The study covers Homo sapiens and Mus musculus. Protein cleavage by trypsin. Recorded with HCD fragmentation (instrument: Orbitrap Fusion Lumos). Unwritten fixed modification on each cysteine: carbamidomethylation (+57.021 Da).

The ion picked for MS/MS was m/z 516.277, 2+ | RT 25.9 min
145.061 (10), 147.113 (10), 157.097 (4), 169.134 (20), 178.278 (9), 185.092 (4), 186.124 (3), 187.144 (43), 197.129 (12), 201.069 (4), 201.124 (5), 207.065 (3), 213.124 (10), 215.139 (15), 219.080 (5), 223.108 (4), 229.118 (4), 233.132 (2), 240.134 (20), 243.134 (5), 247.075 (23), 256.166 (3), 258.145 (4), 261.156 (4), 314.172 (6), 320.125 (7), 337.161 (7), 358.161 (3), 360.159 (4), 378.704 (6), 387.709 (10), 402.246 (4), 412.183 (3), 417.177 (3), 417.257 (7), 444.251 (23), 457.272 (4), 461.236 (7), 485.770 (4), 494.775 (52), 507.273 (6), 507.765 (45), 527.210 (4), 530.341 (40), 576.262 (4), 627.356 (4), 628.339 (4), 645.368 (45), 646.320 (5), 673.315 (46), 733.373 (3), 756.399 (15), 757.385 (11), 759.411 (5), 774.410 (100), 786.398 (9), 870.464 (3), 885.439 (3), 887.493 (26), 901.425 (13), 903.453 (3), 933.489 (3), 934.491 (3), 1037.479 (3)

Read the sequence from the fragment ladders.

Precursor (2+) at m/z 516.277: neutral mass 1030.539 Da.

y series | from C-terminus | start H2O + H+ (19.018):
y1 147.113: +128.095 = K
y2 261.156: +114.043 = N
y3 417.257: +156.101 = R
y4 530.341: +113.084 = L/I
y5 645.368: +115.027 = D
y6 774.410: +129.042 = E
y7 887.493: +113.083 = L/I
Mass difference, last y ion to MH+: 144.05 = a mass that would fit G + S

b series read N-terminus first; origin at a proton (1.007):
b? 145.061: +144.054 = a mass that would fit G + S
b? 258.145: +113.084 = L/I
b? 885.439: +627.294 = an unread stretch
Last b -> MH+ - H2O (whole peptide): 128.10 = K

Partial sequence: [gap 144.054]LEDLRNK. L is written for L/I.

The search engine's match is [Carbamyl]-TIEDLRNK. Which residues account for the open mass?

[Carbamyl]-T weighs 144.053, for the gap of 144.054.
The whole peptide comes to 1030.541 Da, against 1030.539 measured.

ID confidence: very likely
Marked peaks: y1+ +K (147.113); y2+ +N (261.156); y3+ +R (417.257); y4+ +L (530.341); y5+ +D (645.368); y6+ +E (774.410); y6++ (387.709); y7+ +I (887.493); y7++ (444.251); b1+ +[Carbamyl]-T (145.061); b2+ +I (258.145); b7+ (885.439); y5-H2O+ (627.356); y5-NH3+ (628.339); y6-H2O+ (756.399); y6-NH3+ (757.385); y6-H2O++ (378.704); y7-NH3+ (870.464); b2-H2O+ (240.134); prec-H2O++ (507.273); prec-NH3++ (507.765); internal-DL-CO (201.124); internal-IE-CO (215.139); internal-DL (229.118); internal-IE (243.134); internal-IED (358.161)